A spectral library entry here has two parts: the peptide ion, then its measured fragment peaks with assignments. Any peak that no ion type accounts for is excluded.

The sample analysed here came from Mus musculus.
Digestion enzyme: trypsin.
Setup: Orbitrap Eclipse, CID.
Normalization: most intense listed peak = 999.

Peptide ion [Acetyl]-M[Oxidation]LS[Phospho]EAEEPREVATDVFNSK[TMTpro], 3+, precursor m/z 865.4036
451.319; 999 y1+ / 501.201; 99 b4-H3PO4+ / 520.341; 135 y2-H2O+ / 538.352; 729 y2+ / 557.804; 98 y7++ / 635.371; 120 y3-NH3+ / 652.393; 437 y3+ / 670.215; 136 b5+ / 701.284; 94 b6-H3PO4+ / 740.797; 110 b12++ /
782.437; 263 y4-NH3+ / 799.259; 129 b6+ / 799.463; 400 y4+ / 799.855; 239 b14-H3PO4++ / 824.950; 110 y12-H2O++ / 898.377; 396 b15++ / 928.300; 333 b7+ / 1072.445; 448 b18++ / 1409.556; 156 b11+ / 1480.609; 129 b12+
Assignment confidence: near certain, 99%